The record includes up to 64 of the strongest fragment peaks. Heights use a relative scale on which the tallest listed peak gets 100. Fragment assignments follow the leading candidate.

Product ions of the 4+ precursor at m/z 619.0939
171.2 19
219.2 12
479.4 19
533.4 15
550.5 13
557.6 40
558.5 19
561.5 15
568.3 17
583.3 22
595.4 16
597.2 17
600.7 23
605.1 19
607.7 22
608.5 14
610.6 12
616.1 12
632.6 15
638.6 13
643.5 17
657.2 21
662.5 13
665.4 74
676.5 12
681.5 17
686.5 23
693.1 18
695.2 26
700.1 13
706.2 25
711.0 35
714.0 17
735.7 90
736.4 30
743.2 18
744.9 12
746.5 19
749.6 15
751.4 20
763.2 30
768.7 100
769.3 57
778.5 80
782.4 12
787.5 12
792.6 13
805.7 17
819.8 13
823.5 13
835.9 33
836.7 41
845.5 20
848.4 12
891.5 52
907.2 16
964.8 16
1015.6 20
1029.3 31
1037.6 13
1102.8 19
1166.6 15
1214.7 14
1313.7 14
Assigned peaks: 171.2 is b2; 479.4 is y5; 665.4 is y7; 676.5 is b12-H2O^2; 681.5 is y13^2; 735.7 is y20^3; 768.7 is y21^3; 778.5 is y8; 891.5 is y9; 907.2 is y17^2; 964.8 is y18^2; 1015.6 is b9; 1029.3 is y19^2; 1102.8 is y20^2
Likeliest peptide: GIVFEDVRVPKENVLLGEGAGFK
Posterior probability: 99%
Precursor error: +3.6 ppm; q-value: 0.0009; Measured neutral mass: 2472.346 Da; Order taken from the database: G1-I2, V7-V9, K11-V14, G17-E18, G19-K23

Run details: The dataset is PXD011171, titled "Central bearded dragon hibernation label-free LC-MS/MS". Source species: Pogona vitticeps. The proteins were cleaved with trypsin. MS used: Orbitrap Fusion Lumos. Fragment tolerance: 0.5 m/z.